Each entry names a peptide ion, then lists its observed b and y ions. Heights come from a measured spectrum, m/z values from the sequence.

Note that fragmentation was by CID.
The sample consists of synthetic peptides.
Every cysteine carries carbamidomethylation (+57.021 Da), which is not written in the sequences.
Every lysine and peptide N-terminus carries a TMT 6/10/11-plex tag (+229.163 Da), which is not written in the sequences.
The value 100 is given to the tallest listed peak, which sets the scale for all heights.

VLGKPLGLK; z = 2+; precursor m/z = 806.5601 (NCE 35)
329.239	16	b1
330.236	2	y4^2
376.276	97	y1
428.805	3	b4^2
442.323	19	b2
477.331	1	b5^2
489.360	11	y2
499.344	4	b3
533.873	3	b6^2
546.381	28	y3
557.392	9	y6^2
562.384	6	b7^2
585.902	12	y7^2
618.926	6	b8^2
642.444	30	y8^2
659.465	6	y4
756.518	100	y5
856.602	51	b4
953.655	2	b5
1066.739	14	b6
1113.776	6	y6
1123.760	8	b7
1170.797	31	y7
1236.844	11	b8
1283.881	26	y8

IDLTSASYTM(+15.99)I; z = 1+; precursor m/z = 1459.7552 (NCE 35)
458.281	31	b2
543.248	3	y4
571.365	18	b3
672.413	31	b4
759.445	31	b5
788.349	1	y7
830.482	66	b6
889.397	7	y8
917.514	66	b7
1002.481	3	y9
1080.578	63	b8
1117.508	2	y10
1181.625	100	b9
1328.661	46	b10

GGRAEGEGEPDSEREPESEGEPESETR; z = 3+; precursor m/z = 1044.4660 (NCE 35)
492.241	9	y4
500.314	3	b3
536.765	3	b9^2
571.351	1	b4
585.291	1	b10^2
642.805	8	b11^2
673.789	2	y12^2
686.321	2	b12^2
700.394	14	b5
718.337	25	y6
757.415	2	b6
816.361	23	y14^2
828.892	9	b14^2
847.379	1	y7
880.882	1	y15^2
886.458	20	b7
893.414	11	b15^2
904.401	10	y8
924.398	100	y16^2
941.940	3	b16^2
943.479	4	b8
981.912	1	y17^2
1006.461	22	b17^2
1030.438	16	y18^2
1033.443	8	y9
1072.522	24	b9
1114.499	21	b19^2
1120.475	12	y10
1123.470	12	y20^2
1143.009	3	b20^2
1169.575	1	b10
1207.531	28	b21^2
1216.502	13	y22^2
1249.518	1	y11
1284.602	45	b11
1316.542	5	y24^2
1320.578	17	b23^2
1346.571	22	y12
1364.094	1	b24^2
1428.616	31	b25^2
1475.613	5	y13
1479.140	3	b26^2
1500.676	8	b13

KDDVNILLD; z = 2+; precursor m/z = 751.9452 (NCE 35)
360.213	1	y3
515.800	27	b5^2
572.342	57	b6^2
587.340	4	y5
628.884	100	b7^2
685.426	59	b8^2
686.408	5	y6
702.455	4	b2
817.482	5	b3
916.550	1	b4
1030.593	2	b5
1143.677	2	b6
1256.761	1	b7

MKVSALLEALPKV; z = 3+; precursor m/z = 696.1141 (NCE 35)
286.702	2	y3^2
343.244	2	y4^2
409.272	2	b3^2
452.788	6	b4^2
475.344	3	y2
488.307	18	b5^2
544.849	41	b6^2
572.397	100	y3
601.391	45	b7^2
665.912	93	b8^2
684.937	1	y11^2
685.481	11	y4
701.431	88	b9^2
756.518	14	y5
757.973	59	b10^2
863.566	1	y12^2
885.561	12	y6
975.606	2	b5
998.645	5	y7
1088.690	3	b6
1401.854	1	b9
1514.938	2	b10

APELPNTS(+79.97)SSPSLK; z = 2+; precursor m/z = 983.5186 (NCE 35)
301.207	23	b1
376.276	64	y1
398.260	3	b2
489.360	13	y2
507.757	3	y7^2
527.303	40	b3
558.281	5	y8^2
576.392	9	y3
615.302	4	y9^2
640.387	57	b4
663.829	6	y10^2
673.445	41	y4
720.371	9	y11^2
737.440	8	b5
760.477	19	y5
784.892	25	y12^2
833.419	18	y13^2
847.509	41	y6
851.482	27	b6
952.530	100	b7
1014.507	5	y7
1115.555	7	y8
1119.528	5	b8
1206.561	4	b9
1229.598	17	y9
1293.593	3	b10
1326.650	24	y10
1390.645	3	b11
1439.734	10	y11
1477.677	4	b12
1568.777	13	y12
1590.761	14	b13
1665.830	13	y13

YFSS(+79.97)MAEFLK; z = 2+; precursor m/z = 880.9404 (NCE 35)
376.276	92	y1
393.234	42	b1
418.758	4	y5^2
489.360	36	y2
540.302	49	b2
611.293	51	y8^2
627.334	33	b3
636.428	100	y3
684.827	21	y9^2
765.471	75	y4
794.332	21	b4
836.508	80	y5
925.373	2	b5
967.548	92	y6
996.410	26	b6
1125.453	38	b7
1134.547	18	y7
1221.579	10	y8
1272.521	25	b8
1368.647	10	y9
1385.605	34	b9

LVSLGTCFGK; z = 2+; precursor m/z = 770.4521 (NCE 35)
343.254	54	b1
376.276	12	y1
433.297	27	y2
442.323	56	b2
529.355	48	b3
580.366	23	y3
599.329	1	y9^2
642.439	41	b4
699.460	21	b5
740.396	31	y4
800.508	19	b6
841.444	23	y5
898.465	98	y6
960.539	11	b7
1011.549	30	y7
1098.582	100	y8
1107.607	12	b8
1164.628	8	b9
1197.650	60	y9

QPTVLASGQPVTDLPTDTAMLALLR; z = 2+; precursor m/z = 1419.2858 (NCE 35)
455.282	2	b2
472.324	2	y4
556.329	7	b3
585.408	3	y5
655.398	25	b4
657.876	3	y12^2
715.390	2	y13^2
716.449	3	y6
768.482	26	b5
787.486	6	y7
815.448	1	y15^2
839.519	25	b6
863.974	3	y16^2
888.534	52	y8
926.551	20	b7
928.003	8	y17^2
956.514	3	y18^2
983.572	16	b8
1003.560	6	y9
1035.549	7	y20^2
1092.091	5	y21^2
1104.608	8	y10
1111.631	65	b9
1141.625	6	y22^2
1192.149	3	y23^2
1201.661	49	y11
1208.684	3	b10
1240.675	9	y24^2
1307.752	15	b11
1314.745	100	y12
1429.772	9	y13
1523.827	47	b13
1530.820	27	y14
1629.888	7	y15
1636.911	22	b14
1726.941	75	y16
1733.964	2	b15
1835.011	2	b16
1854.999	5	y17
1912.021	17	y18
1950.038	20	b17
1999.053	22	y19

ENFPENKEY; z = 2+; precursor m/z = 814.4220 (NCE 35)
359.213	17	b1
456.237	3	y5^2
473.256	29	b2
504.764	3	y6^2
578.298	1	y7^2
620.324	45	b3
659.364	27	b7^2
668.382	10	y3
717.377	5	b4
723.885	100	b8^2
782.425	66	y4
846.419	25	b5
911.467	5	y5
960.462	9	b6
1008.520	97	y6
1155.588	20	y7
1269.631	23	y8